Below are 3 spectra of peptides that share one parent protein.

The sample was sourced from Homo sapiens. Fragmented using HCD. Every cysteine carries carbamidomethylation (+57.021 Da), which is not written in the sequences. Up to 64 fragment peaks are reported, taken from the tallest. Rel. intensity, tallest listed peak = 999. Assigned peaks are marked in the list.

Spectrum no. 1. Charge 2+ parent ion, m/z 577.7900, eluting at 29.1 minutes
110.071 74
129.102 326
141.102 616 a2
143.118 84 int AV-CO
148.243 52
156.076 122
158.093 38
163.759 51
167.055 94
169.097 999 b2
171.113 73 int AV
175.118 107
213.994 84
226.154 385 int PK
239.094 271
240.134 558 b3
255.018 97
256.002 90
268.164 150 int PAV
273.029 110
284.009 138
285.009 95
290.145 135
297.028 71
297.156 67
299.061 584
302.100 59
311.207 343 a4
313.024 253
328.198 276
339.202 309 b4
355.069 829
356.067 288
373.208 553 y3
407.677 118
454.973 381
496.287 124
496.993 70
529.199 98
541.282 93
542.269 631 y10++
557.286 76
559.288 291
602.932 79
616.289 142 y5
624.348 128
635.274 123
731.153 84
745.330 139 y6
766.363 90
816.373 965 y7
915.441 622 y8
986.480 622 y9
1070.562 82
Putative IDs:
1. APAVAEENPKE | confident

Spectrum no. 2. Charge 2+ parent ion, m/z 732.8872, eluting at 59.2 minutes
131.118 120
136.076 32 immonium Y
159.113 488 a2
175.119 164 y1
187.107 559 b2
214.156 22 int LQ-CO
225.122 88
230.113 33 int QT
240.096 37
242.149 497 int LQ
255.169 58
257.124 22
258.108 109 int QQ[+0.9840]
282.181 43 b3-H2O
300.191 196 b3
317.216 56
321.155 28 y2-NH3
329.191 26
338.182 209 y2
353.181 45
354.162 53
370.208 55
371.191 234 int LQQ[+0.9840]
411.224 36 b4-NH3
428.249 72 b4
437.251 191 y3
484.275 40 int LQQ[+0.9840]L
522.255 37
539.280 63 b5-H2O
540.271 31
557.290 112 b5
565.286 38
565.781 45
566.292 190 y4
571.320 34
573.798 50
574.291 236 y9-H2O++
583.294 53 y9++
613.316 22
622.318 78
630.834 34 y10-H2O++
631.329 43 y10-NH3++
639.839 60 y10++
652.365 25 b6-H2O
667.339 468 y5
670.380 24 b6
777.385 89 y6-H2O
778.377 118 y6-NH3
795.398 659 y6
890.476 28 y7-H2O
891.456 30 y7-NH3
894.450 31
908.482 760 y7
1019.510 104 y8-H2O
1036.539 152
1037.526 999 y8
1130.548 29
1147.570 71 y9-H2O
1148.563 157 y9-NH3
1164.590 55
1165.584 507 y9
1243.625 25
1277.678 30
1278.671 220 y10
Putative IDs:
1. SVLQQ[+0.9840]LQTEVYR | confident

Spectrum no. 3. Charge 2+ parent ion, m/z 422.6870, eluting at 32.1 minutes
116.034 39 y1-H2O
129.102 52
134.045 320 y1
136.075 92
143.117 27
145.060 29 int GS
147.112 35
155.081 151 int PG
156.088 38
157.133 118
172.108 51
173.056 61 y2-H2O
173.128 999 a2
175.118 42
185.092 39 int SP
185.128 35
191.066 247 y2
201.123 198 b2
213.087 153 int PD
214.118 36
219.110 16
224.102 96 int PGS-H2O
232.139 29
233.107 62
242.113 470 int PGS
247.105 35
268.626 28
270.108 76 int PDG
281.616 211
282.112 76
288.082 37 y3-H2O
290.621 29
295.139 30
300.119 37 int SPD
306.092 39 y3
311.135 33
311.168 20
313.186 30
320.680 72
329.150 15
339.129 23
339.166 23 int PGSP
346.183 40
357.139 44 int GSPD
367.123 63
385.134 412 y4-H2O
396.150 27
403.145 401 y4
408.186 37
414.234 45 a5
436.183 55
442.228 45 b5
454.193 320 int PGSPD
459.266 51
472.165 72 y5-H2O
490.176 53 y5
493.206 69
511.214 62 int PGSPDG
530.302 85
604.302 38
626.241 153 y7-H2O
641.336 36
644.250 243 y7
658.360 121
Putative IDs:
1. SLPGSPDGN[+0.9840] | confident

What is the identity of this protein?
Insulin-like growth factor-binding protein 6 (IGFBP6, P24592).

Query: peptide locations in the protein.
APAVAEENPKE (109-119), SVLQQLQTEVYR (169-180), SLPGSPDGN (221-229).

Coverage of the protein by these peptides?
32 of 240 amino acid residues (13%).